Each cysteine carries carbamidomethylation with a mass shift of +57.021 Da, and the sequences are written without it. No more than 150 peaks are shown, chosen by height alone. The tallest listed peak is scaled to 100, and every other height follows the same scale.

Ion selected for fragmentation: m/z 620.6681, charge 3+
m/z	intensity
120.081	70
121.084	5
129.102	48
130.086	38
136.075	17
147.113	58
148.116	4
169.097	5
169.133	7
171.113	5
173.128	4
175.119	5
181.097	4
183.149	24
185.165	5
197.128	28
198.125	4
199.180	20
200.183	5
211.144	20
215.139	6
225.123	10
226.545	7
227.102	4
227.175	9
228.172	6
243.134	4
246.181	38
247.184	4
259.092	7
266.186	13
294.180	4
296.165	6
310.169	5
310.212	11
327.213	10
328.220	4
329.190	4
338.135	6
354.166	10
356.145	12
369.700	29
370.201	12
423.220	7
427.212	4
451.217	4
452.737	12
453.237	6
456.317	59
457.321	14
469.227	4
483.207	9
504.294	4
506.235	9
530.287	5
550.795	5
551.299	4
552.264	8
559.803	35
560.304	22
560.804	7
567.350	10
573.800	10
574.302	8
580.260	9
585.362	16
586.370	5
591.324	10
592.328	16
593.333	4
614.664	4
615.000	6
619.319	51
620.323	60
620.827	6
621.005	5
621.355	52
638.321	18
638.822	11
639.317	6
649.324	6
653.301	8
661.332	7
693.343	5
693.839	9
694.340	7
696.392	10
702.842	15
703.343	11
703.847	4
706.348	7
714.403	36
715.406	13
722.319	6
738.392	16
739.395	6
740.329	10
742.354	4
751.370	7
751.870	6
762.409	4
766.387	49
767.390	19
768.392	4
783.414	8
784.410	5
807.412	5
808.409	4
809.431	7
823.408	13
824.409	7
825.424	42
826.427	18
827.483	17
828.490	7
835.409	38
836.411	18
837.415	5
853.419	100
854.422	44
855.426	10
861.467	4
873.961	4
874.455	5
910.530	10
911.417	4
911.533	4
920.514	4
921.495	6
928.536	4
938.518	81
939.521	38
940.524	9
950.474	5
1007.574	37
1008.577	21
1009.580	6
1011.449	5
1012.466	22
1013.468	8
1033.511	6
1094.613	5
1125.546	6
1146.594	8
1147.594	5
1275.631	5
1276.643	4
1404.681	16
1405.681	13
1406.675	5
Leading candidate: IGRYEFSPT(-h2o)LEEPIVK
Chance of being right: 85%
Other possibilities: other [15%]
Formula: C87H134N20O25
Error: -0.2 ppm
From protein: Desulfoferrodoxin ferrous iron-binding domain protein (Ferpe_0521, H9UAW6)
Protein positions: 70-85
Protein's organism: Fervidobacterium pennivorans
Precursor neutral mass: 1858.982 Da
Residues whose order the peaks leave open: Y4-F6
Annotation: 120.081 [Imm-F]; 121.084 [Imm-F M+1]; 129.102 [y1-H2O]; 130.086 [y1-NH3]; 136.075 [Imm-Y]; 147.113 [y1]; 148.116 [y1 M+1]; 169.133 [internal T(-h2o)L-CO]; 171.113 [b2]; 181.097 [internal PT(-h2o)]; 183.149 [internal PI-CO]; 197.128 [internal T(-h2o)L]; 211.144 [internal PI]; 215.139 [internal LE-CO]; 225.123 [internal LE-H2O]; 227.102 [internal EP]; 228.172 [y2-H2O]; 243.134 [internal LE]; 246.181 [y2]; 247.184 [y2 M+1]; 259.092 [internal EE]; 294.180 [internal PT(-h2o)L]; 310.212 [internal PIV]; 327.213 [b3]; 338.135 [internal EEP-H2O]; 356.145 [internal EEP]; 423.220 [internal PT(-h2o)LE]; 427.212 [b7^2]; 456.317 [y4]; 457.321 [y4 M+1]; 469.227 [internal LEEP]; 504.294 [y9^2]; 506.235 [internal GRYE]; 552.264 [internal PT(-h2o)LEE]; 567.350 [y5-H2O]; 573.800 [b10^2]; 574.302 [b10^2 M+1]; 585.362 [y5]; 586.370 [y5 M+1]; 614.664 [p-H2O^3]; 615.000 [p-NH3^3]; 638.321 [b11^2]; 638.822 [b11^2 M+1]; 693.839 [b12-H2O^2]; 694.340 [b12-H2O^2 M+1]; 696.392 [y6-H2O]; 702.842 [b12^2]; 703.343 [b12^2 M+1]; 703.847 [b12^2 M+2]; 714.403 [y6]; 715.406 [y6 M+1]; 738.392 [a6]; 739.395 [a6 M+1]; 742.354 [b13-H2O^2]; 751.370 [b13^2]; 751.870 [b13^2 M+1]; 766.387 [b6]; 767.390 [b6 M+1]; 768.392 [b6 M+2]; 825.424 [a7]; 826.427 [a7 M+1]; 827.483 [y7]; 828.490 [y7 M+1]; 835.409 [b7-H2O]; 836.411 [b7-H2O M+1]; 837.415 [b7-H2O M+2]; 853.419 [b7]; 854.422 [b7 M+1]; 855.426 [b7 M+2]; 873.961 [y15^2]; 874.455 [y15^2 M+1]; 910.530 [y8]; 911.533 [y8 M+1]; 950.474 [b8]; 1007.574 [y9]; 1008.577 [y9 M+1]; 1009.580 [y9 M+2]; 1033.511 [b9]; 1094.613 [y10]; 1146.594 [b10]; 1147.594 [b10 M+1]; 1275.631 [b11]; 1276.643 [b11 M+1]; 1404.681 [b12]; 1405.681 [b12 M+1]; 1406.675 [b12 M+2]

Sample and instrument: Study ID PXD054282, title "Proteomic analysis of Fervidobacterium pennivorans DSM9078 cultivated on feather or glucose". Sample source (organism): Fervidobacterium pennivorans DSM 9078. Experimental condition: strain: DSM 9078; genome: CP003260. Cleavage enzyme: trypsin. The mass spectrometer was Orbitrap Exploris 480.